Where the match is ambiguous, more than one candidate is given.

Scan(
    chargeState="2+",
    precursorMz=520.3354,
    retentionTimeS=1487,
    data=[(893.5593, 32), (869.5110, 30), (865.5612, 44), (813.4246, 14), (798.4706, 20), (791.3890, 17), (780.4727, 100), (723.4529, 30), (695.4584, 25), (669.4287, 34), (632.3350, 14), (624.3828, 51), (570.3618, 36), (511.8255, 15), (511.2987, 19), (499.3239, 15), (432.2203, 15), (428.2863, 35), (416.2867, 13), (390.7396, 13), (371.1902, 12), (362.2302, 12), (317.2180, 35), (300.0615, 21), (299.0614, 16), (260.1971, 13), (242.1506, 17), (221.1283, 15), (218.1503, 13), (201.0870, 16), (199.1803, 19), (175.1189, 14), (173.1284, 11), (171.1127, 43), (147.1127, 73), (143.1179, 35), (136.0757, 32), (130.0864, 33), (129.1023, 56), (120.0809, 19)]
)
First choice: RGSPLLVGIK (high, 99%)
PTMs: none; Elemental formula: C47H86N14O12; Theoretical neutral mass: 1038.6550 Da; Error: +1.2 ppm; Explained intensity: 52%; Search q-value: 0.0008; Stretches of unproven order: R1-L5
Annotated peaks: 129.10 = y1-H2O, 130.09 = y1-NH3, 147.11 = y1, 260.20 = y2, 317.22 = y3, 362.23 = b7^2+, 390.74 = b8^2+, 416.29 = y4, 511.30 = b5, 511.83 = precursor-NH3^2+, 624.38 = b6, 695.46 = a7, 723.45 = b7, 780.47 = b8, 865.56 = a9, 893.56 = b9
Likely interfering peptide: VAAEVAAPLAK, charge 2, m/z 520.31; its peaks: 171.11 = b2, 218.15 = y2, 242.15 = b3, 371.19 = b4, 428.29 = y4, 499.32 = y5, 570.36 = y6, 669.43 = y7, 798.47 = y8, 869.51 = y9

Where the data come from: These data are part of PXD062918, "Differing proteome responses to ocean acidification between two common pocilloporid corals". Origin (species): Stylophora pistillata. Enzyme used for proteolysis: trypsin. Fragmented using HCD.